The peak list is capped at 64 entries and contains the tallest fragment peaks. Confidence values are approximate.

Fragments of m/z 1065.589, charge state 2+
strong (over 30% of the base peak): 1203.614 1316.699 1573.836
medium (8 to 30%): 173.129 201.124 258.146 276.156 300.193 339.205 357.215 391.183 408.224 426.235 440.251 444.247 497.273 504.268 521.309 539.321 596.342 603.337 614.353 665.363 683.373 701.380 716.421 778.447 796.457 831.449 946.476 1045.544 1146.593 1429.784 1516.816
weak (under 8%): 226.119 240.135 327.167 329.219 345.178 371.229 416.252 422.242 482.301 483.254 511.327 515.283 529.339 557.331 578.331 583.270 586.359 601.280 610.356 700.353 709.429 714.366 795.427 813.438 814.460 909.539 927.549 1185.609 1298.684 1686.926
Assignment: SIVGSLGSIIGTVDDIVIDEK
Conf.: 99%
Backbone bonds with an ion: 18 of 20 | Source protein: PRC-barrel domain-containing protein (MMP0916, Q6LYS2)
Ions assigned:
| m/z | ion |
|---|---|
| 173.129 | a2 |
| 201.124 | b2 |
| 258.146 | y2-H2O |
| 276.156 | y2 |
| 300.193 | b3 |
| 329.219 | a4 |
| 339.205 | b4-H2O |
| 345.178 | int. SLGS |
| 357.215 | b4 |
| 371.229 | int. LGSI |
| 391.183 | y3 |
| 416.252 | a5 |
| 426.235 | b5-H2O |
| 444.247 | b5 |
| 504.268 | y4 |
| 529.339 | a6 |
| 539.321 | b6-H2O |
| 557.331 | b6 |
| 586.359 | a7 |
| 596.342 | b7-H2O |
| 603.337 | y5 |
| 614.353 | b7 |
| 683.373 | b8-H2O |
| 701.380 | b8 |
| 716.421 | y6 |
| 796.457 | b9-H2O |
| 813.438 | y7-H2O |
| 831.449 | y7 |
| 909.539 | b10-H2O |
| 927.549 | b10 |
| 946.476 | y8 |
| 1045.544 | y9 |
| 1146.593 | y10 |
| 1185.609 | y11-H2O |
| 1203.614 | y11 |
| 1298.684 | y12-H2O |
| 1316.699 | y12 |
| 1429.784 | y13 |
| 1516.816 | y14 |
| 1573.836 | y15 |
| 1686.926 | y16 |

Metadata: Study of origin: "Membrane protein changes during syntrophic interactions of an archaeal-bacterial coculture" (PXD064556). Organisms in this study: Nitratidesulfovibrio vulgaris str. Hildenborough and Methanococcus maripaludis S2. Sample conditions: treatment: monoculture; material: whole cells; medium: CCMA medium, anaerobic, 37 °C; time: stationary phase. The proteins were cleaved with trypsin. MS/MS on Orbitrap Exploris 480, fragmentation by HCD.